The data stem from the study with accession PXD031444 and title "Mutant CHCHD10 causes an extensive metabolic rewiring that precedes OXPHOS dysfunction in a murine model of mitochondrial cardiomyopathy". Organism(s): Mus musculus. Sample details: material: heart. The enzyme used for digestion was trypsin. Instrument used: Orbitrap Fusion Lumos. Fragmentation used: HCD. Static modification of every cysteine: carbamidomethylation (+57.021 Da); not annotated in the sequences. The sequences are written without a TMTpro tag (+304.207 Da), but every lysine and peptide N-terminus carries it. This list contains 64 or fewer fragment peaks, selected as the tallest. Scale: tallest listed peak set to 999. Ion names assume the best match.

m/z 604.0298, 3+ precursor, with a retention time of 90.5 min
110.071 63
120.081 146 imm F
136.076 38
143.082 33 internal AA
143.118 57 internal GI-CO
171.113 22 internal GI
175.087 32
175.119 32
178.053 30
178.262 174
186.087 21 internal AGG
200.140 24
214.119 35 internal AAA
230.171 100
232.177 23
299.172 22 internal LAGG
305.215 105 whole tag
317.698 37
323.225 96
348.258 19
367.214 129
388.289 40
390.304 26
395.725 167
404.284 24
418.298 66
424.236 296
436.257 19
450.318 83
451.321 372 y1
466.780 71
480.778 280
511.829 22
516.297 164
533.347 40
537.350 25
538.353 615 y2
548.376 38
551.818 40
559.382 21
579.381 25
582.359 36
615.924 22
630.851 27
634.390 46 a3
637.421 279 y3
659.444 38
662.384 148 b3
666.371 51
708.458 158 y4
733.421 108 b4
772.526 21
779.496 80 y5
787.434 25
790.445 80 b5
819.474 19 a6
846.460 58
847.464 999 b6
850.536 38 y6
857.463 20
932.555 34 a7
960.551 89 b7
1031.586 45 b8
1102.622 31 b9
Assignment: D[-18.0106]FLAGGIAAAVSK
Probability: 0.85
Modifications: dehydration on D1
Molecular formula: C71[13C]14H138N16[15N]4O22
Theoretical neutral mass: 1809.0646 Da
Mass error: +1.7 ppm
Bonds covered: 10 of 12
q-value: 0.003
Protein match: ADP/ATP translocase 1 (Slc25a4, P48962)
Protein's organism: Mus musculus
Measured neutral mass: 1809.068 Da
Residues whose order the peaks leave open: D1-L3